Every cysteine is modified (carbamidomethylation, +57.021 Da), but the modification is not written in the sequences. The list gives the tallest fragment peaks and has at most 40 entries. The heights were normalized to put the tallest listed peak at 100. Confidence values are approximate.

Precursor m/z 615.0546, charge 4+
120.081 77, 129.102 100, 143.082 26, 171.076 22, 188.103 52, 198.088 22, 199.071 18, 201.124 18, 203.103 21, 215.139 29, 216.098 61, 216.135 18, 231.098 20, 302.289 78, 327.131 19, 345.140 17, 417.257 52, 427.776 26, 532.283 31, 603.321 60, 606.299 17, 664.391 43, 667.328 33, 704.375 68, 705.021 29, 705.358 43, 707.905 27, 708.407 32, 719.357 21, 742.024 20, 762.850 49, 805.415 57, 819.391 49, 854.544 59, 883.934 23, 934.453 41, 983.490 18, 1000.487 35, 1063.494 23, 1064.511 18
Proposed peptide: NTEISFKLGQEFEETTADNRK
Probability correct: 0.99
Modifications: none
Formula: C105H165N29O39
Monoisotopic mass: 2456.1819 Da
Precursor error: +3.0 ppm
Share of listed intensity explained: 68%
Protein: Myelin P2 protein (PMP2, P02689)
Position in protein: 60-80
Species: Homo sapiens
Precursor neutral mass: 2456.189 Da
Peak labels:
120.081 77 (Imm-F), 129.102 100 (y1-H2O), 143.082 26 (n/a), 171.076 22 (n/a), 188.103 52 (a2), 198.088 22 (b2-H2O), 199.071 18 (b2-NH3), 201.124 18 (IS internal), 203.103 21 (TT internal), 215.139 29 (n/a), 216.098 61 (b2), 216.135 18 (n/a), 231.098 20 (TE internal), 302.289 78 (n/a), 327.131 19 (b3-H2O), 345.140 17 (b3), 417.257 52 (y3), 427.776 26 (n/a), 532.283 31 (y4), 603.321 60 (y5), 606.299 17 (n/a), 664.391 43 (n/a), 667.328 33 (y17+++), 704.375 68 (y6), 705.021 29 (y18+++), 705.358 43 (y18+++ 13C), 707.905 27 (n/a), 708.407 32 (n/a), 719.357 21 (n/a), 742.024 20 (n/a), 762.850 49 (y13++), 805.415 57 (y7), 819.391 49 (y14++), 854.544 59 (n/a), 883.934 23 (n/a), 934.453 41 (y8), 983.490 18 (n/a), 1000.487 35 (y17++), 1063.494 23 (y9), 1064.511 18 (n/a)

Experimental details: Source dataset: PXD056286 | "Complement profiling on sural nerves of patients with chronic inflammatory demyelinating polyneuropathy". The sample is from Homo sapiens. Conditions of this sample: material: sural nerve. The sample was digested using trypsin. Instrument: Q Exactive HF, HCD.